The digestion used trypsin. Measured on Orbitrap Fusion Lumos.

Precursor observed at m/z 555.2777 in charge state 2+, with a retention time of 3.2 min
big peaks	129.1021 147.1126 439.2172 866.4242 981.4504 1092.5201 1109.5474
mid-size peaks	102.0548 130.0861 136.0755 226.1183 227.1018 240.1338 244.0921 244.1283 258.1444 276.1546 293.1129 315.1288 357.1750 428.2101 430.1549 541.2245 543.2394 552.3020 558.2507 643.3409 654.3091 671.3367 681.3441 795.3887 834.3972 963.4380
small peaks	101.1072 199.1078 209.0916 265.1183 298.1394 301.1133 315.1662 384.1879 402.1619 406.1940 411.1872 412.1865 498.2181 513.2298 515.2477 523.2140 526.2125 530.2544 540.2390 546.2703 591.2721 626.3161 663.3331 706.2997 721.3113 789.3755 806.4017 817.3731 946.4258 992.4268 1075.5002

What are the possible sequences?
#1 KDANEIYEK: very strong

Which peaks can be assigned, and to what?
* 101.1072 = a1
* 102.0548 = imm E
* 129.1021 = y1-H2O
* 130.0861 = y1-NH3
* 136.0755 = imm Y
* 147.1126 = y1
* 226.1183 = b2-H2O
* 227.1018 = b2-NH3
* 244.0921 = internal-NE
* 244.1283 = b2
* 258.1444 = y2-H2O
* 265.1183 = internal-YE-CO
* 276.1546 = y2
* 293.1129 = internal-YE
* 298.1394 = b3-NH3
* 301.1133 = internal-DAN
* 315.1288 = internal-ANE
* 315.1662 = b3
* 357.1750 = internal-NEI
* 406.1940 = internal-EIY
* 412.1865 = b4-NH3
* 428.2101 = internal-ANEI
* 430.1549 = internal-DANE
* 439.2172 = y3
* 530.2544 = a5
* 540.2390 = b5-H2O
* 541.2245 = b5-NH3
* 546.2703 = prec-H2O++
* 552.3020 = y4
* 558.2507 = b5
* 643.3409 = a6
* 654.3091 = b6-NH3
* 663.3331 = y5-H2O
* 671.3367 = b6
* 681.3441 = y5
* 795.3887 = y6
* 806.4017 = a7
* 817.3731 = b7-NH3
* 834.3972 = b7
* 866.4242 = y7
* 963.4380 = b8
* 981.4504 = y8
* 1109.5474 = prec

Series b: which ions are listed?
b2, b3, b5, b6, b7 and b8.

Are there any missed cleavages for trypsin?
1: after K1.